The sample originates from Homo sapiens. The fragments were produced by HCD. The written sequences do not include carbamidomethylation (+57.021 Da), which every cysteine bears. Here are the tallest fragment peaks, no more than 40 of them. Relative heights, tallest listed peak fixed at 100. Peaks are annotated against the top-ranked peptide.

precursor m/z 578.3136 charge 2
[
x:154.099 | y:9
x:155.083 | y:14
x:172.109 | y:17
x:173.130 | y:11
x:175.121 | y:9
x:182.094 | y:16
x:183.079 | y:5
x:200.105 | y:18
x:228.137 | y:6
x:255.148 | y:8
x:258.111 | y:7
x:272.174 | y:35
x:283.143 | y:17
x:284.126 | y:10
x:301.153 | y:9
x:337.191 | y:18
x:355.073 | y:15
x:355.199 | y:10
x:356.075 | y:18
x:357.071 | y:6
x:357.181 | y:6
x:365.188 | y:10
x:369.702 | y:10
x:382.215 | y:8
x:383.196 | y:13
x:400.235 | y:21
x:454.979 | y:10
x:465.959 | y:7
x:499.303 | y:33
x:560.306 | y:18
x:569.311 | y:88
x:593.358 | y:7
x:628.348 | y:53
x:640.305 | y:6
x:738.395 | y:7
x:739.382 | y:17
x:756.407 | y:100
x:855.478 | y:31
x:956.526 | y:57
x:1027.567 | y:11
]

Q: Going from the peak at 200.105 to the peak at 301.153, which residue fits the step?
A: It works out to 101.048, which fits threonine (T) (residue mass 101.048).

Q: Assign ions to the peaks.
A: 175.121 -> y1 +R | 272.174 -> y2 +P | 400.235 -> y3 +Q | 499.303 -> y4 +V | 628.348 -> y5 +E | 756.407 -> y6 +Q | 855.478 -> y7 +V | 956.526 -> y8 +T | 1027.567 -> y9 +A | 200.105 -> b2 +QA | 301.153 -> b3 +T | 255.148 -> y2-NH3 | 738.395 -> y6-H2O | 739.382 -> y6-NH3 | 369.702 -> y6-H2O(2+) | 182.094 -> b2-H2O | 183.079 -> b2-NH3 | 283.143 -> b3-H2O | 284.126 -> b3-NH3 | 382.215 -> b4-H2O | 383.196 -> b4-NH3 | 640.305 -> b6-NH3 | 172.109 -> a2 | 569.311 -> prec-H2O(2+) | 228.137 -> internal-VQ | 258.111 -> internal-QE | 357.181 -> internal-VQE

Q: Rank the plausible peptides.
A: QATVQEVQPR
Confidence: almost certain
Alternatives: n/a